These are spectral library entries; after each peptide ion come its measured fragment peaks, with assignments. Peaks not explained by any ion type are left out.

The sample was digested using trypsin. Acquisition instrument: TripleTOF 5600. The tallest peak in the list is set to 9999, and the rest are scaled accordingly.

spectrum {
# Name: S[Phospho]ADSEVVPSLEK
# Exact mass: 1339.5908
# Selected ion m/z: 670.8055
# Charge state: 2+
moz:1102.544, intensity:585, annotation:y(10)
moz:987.544, intensity:3124, annotation:y(9)
moz:969.524, intensity:780, annotation:y(9)-18
moz:900.493, intensity:1759, annotation:y(8)
moz:771.466, intensity:4362, annotation:y(7)
moz:768.281, intensity:1366, annotation:b(7)
moz:573.320, intensity:9999, annotation:y(5)
moz:571.233, intensity:1951, annotation:b(6)-98
moz:472.167, intensity:1561, annotation:b(5)-98
moz:343.130, intensity:1366, annotation:b(4)-98
moz:298.178, intensity:975, annotation:int(PSL)
moz:276.158, intensity:976, annotation:y(2)
moz:256.092, intensity:3008, annotation:b(3)-98
}
How sure: 99%

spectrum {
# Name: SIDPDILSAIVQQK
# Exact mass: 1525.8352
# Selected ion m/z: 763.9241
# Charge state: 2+
moz:1526.840, intensity:9999, annotation:p
moz:1326.725, intensity:1233, annotation:y(12)
moz:1211.699, intensity:4296, annotation:y(11)
moz:1194.653, intensity:380, annotation:y(11)-17
moz:1124.630, intensity:228, annotation:b(11)
moz:1097.632, intensity:228, annotation:y(10)-17
moz:999.625, intensity:837, annotation:y(9)
moz:912.451, intensity:266, annotation:b(9)
moz:886.536, intensity:3701, annotation:y(8)
moz:773.450, intensity:5263, annotation:y(7)
moz:754.394, intensity:1611, annotation:b(7)
moz:686.412, intensity:837, annotation:y(6)
moz:641.314, intensity:1728, annotation:b(6)
moz:623.300, intensity:641, annotation:b(6)-18
moz:615.376, intensity:1516, annotation:y(5)
moz:606.357, intensity:3423, annotation:y(11)^2+
moz:502.297, intensity:2434, annotation:y(4)
moz:439.252, intensity:494, annotation:int(PDIL)
moz:413.203, intensity:1332, annotation:b(4)
moz:403.231, intensity:1150, annotation:y(3)
moz:386.204, intensity:881, annotation:y(3)-17
moz:326.173, intensity:1749, annotation:int(IDP)
moz:316.154, intensity:1489, annotation:b(3)
moz:258.146, intensity:495, annotation:y(2)-17
moz:257.163, intensity:342, annotation:y(2)-18
moz:213.085, intensity:1166, annotation:int(DP)
moz:201.120, intensity:875, annotation:b(2)
moz:185.094, intensity:494, annotation:int(DP-28)
moz:173.128, intensity:989, annotation:a(2)
}
How sure: 99%

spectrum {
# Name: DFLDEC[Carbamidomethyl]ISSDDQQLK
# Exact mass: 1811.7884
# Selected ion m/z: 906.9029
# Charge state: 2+
moz:1812.806, intensity:9999, annotation:p
moz:1666.665, intensity:516, annotation:b(14)
moz:1553.609, intensity:344, annotation:b(13)
moz:1437.592, intensity:1460, annotation:y(12)
moz:1322.576, intensity:520, annotation:y(11)
moz:1193.546, intensity:1546, annotation:y(10)
moz:1182.485, intensity:258, annotation:b(10)
moz:1033.527, intensity:825, annotation:y(9)
moz:980.415, intensity:258, annotation:b(8)
moz:920.423, intensity:3786, annotation:y(8)
moz:893.363, intensity:945, annotation:b(7)
moz:833.413, intensity:783, annotation:y(7)
moz:780.299, intensity:430, annotation:b(6)
moz:775.864, intensity:258, annotation:y(13)^2+
moz:746.369, intensity:344, annotation:y(6)
moz:620.257, intensity:1031, annotation:b(5)
moz:516.321, intensity:430, annotation:y(4)
moz:388.255, intensity:258, annotation:y(3)
moz:376.194, intensity:515, annotation:b(3)
moz:263.102, intensity:840, annotation:b(2)
moz:260.198, intensity:172, annotation:y(2)
moz:235.107, intensity:945, annotation:a(2)
moz:120.081, intensity:258, annotation:F immonium
}
How sure: 99%

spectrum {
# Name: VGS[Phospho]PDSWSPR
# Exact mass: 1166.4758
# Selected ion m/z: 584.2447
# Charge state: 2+
moz:844.404, intensity:9999, annotation:y(7)
moz:747.341, intensity:4663, annotation:y(6)
moz:632.313, intensity:6728, annotation:y(5)
moz:535.259, intensity:3996, annotation:p-98^2+
moz:485.723, intensity:1998, annotation:y(9)-98^2+
moz:359.208, intensity:4001, annotation:y(3)
moz:300.118, intensity:1998, annotation:int(PDS)
}
How sure: 99%

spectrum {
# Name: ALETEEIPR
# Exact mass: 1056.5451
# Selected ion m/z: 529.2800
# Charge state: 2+
moz:969.478, intensity:368, annotation:y(8)-17
moz:873.425, intensity:9999, annotation:y(7)
moz:855.410, intensity:2394, annotation:y(7)-18
moz:744.392, intensity:5537, annotation:y(6)
moz:643.347, intensity:1853, annotation:y(5)
moz:514.297, intensity:3315, annotation:y(4)
moz:385.254, intensity:1400, annotation:y(3)
moz:272.169, intensity:4604, annotation:y(2)
moz:255.142, intensity:1816, annotation:y(2)-17
moz:254.162, intensity:921, annotation:y(2)-18
moz:175.118, intensity:1106, annotation:y(1)
moz:157.133, intensity:4235, annotation:a(2)
}
How sure: 99%